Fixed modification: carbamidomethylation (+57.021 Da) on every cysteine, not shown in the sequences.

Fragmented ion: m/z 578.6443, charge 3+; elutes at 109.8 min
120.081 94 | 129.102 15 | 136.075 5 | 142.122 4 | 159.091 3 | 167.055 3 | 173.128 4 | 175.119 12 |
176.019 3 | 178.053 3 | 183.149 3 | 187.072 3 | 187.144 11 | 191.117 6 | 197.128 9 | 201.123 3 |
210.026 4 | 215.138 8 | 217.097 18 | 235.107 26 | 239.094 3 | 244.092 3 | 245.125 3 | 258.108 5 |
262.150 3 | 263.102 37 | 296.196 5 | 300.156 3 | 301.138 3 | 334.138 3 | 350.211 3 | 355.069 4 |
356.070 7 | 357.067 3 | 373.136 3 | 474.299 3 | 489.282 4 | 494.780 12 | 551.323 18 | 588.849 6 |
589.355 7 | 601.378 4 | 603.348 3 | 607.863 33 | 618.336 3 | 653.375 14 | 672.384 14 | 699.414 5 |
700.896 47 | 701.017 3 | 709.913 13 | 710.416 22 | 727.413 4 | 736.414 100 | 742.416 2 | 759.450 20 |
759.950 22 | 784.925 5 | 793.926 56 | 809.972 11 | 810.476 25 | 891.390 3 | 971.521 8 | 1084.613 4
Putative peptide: FDAGELITQRELVSR
Probability correct: 99%
PTMs: none | Error: +0.2 ppm | Share of listed intensity explained: 70% | Cleavages seen: 12 of 14 | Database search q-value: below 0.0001
Ion assignments:
120.081 94 immonium F | 129.102 15 unassigned | 136.075 5 unassigned | 142.122 4 unassigned | 159.091 3 unassigned | 167.055 3 unassigned | 173.128 4 unassigned | 175.119 12 y1 |
176.019 3 unassigned | 178.053 3 unassigned | 183.149 3 unassigned | 187.072 3 int. DA | 187.144 11 int. IT-CO | 191.117 6 unassigned | 197.128 9 int. IT-H2O | 201.123 3 unassigned |
210.026 4 unassigned | 215.138 8 int. IT | 217.097 18 unassigned | 235.107 26 a2 | 239.094 3 unassigned | 244.092 3 int. DAG | 245.125 3 y2-NH3 | 258.108 5 int. AGE |
262.150 3 y2 | 263.102 37 b2 | 296.196 5 unassigned | 300.156 3 int. GEL | 301.138 3 unassigned | 334.138 3 b3 | 350.211 3 unassigned | 355.069 4 unassigned |
356.070 7 unassigned | 357.067 3 unassigned | 373.136 3 int. DAGE | 474.299 3 y4 | 489.282 4 unassigned | 494.780 12 y8²⁺ | 551.323 18 y9²⁺ | 588.849 6 unassigned |
589.355 7 unassigned | 601.378 4 unassigned | 603.348 3 y5 | 607.863 33 y10²⁺ | 618.336 3 unassigned | 653.375 14 unassigned | 672.384 14 y11²⁺ | 699.414 5 unassigned |
700.896 47 y12²⁺ | 701.017 3 unassigned | 709.913 13 unassigned | 710.416 22 unassigned | 727.413 4 y13-H2O²⁺ | 736.414 100 y13²⁺ | 742.416 2 y6-NH3 | 759.450 20 y6 |
759.950 22 unassigned | 784.925 5 y14-H2O²⁺ | 793.926 56 y14²⁺ | 809.972 11 unassigned | 810.476 25 unassigned | 891.390 3 unassigned | 971.521 8 y8-NH3 | 1084.613 4 y9-NH3

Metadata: The study's record names Homo sapiens and Mus musculus. Proteins were digested with trypsin. Data were collected on Q Exactive.